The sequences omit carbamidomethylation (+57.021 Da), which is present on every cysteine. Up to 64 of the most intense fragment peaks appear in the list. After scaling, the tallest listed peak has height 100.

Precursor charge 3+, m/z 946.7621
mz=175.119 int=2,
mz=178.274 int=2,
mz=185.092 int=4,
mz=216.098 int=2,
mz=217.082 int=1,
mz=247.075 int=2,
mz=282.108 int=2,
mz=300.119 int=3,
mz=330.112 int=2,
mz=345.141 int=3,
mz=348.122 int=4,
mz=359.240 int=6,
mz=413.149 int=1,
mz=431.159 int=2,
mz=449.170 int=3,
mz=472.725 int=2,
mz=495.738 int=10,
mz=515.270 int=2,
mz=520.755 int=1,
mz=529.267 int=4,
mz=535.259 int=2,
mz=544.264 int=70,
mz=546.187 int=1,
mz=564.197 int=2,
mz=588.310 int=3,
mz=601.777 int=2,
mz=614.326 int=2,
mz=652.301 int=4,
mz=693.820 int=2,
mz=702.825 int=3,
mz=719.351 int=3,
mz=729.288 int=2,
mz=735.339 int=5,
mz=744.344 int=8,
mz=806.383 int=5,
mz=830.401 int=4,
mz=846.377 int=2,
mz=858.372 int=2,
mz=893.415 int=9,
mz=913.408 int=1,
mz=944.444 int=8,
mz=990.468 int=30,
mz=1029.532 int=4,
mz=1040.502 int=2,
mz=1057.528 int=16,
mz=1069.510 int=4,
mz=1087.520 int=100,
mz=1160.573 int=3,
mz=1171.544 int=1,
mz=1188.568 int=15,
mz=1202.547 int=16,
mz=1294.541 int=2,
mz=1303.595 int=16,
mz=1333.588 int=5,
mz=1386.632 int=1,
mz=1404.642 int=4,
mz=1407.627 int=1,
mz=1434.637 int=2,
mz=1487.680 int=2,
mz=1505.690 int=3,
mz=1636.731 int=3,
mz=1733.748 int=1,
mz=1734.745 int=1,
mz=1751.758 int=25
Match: TNEIRSENLMDTTMDPPSSMNDALR, high, 99%
Mods: none
Molecular formula: C113H188N34O45S3
Precursor error: +0.5 ppm
Matched intensity: 94%
Backbone bonds with an ion: 19 of 24
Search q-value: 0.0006
Protein: DNA replication licensing factor MCM7 (MCM7, P38132)
Residues: 158-182
Neutral mass: 2837.264 Da
Stretches of unproven order: T1-N2, I4-R5, S6-E7, N21-D22, A23-L24
Fragment ions: 175.119 y(1), 359.240 y(3), 588.310 y(5), 719.351 y(6), 806.383 y(7), 893.415 y(8), 990.468 y(9), 495.738 y(9)^2, 1087.520 y(10), 544.264 y(10)^2, 1202.547 y(11), 601.777 y(11)^2, 1333.588 y(12), 1434.637 y(13), 216.098 b(2), 345.141 b(3), 614.326 b(5), 830.401 b(7), 944.444 b(8), 472.725 b(8)^2, 1057.528 b(9), 529.267 b(9)^2, 1188.568 b(10), 1303.595 b(11), 652.301 b(11)^2, 1404.642 b(12), 702.825 b(12)^2, 1505.690 b(13), 1636.731 b(14), 1751.758 b(15), 1069.510 y(10)-18, 535.259 y(10)-18^2, 1040.502 b(9)-17, 520.755 b(9)-17^2, 1171.544 b(10)-17, 1386.632 b(12)-18, 693.820 b(12)-18^2, 1487.680 b(13)-18, 744.344 b(13)-18^2, 1733.748 b(15)-18, 1734.745 b(15)-17, 1029.532 a(9), 1160.573 a(10), 185.092 int(PS), 217.082 int(SE), 247.075 int(MD), 330.112 int(MDT-18), 348.122 int(MDT), 449.170 int(MDTT)

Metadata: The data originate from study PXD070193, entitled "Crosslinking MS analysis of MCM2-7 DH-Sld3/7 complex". Derived from Saccharomyces cerevisiae. Crosslinking mass spectrometry was used to check the 3D organisation of the phosphorylated MCM2-7 double hexamer bound to Sld3-Sld7, especially the flexible Sld3/7 regions, in support of cryo-EM models. A single BS3-crosslinked preparation was digested and fractionated by size exclusion chromatography, and each fraction was analysed by LC-MS/MS, with some fractions injected twice. Recorded for this sample: run type: fraction series; material: purified MCM2-7 double hexamer-Sld3/Sld7 protein complex; treatment: BS3 crosslinking; dose: 5 mM BS3; extract: tryptic peptides, size exclusion enriched crosslinked peptides; fraction: SEC fraction 7. Digestion of the proteins employed trypsin. Acquired on Orbitrap Fusion Lumos.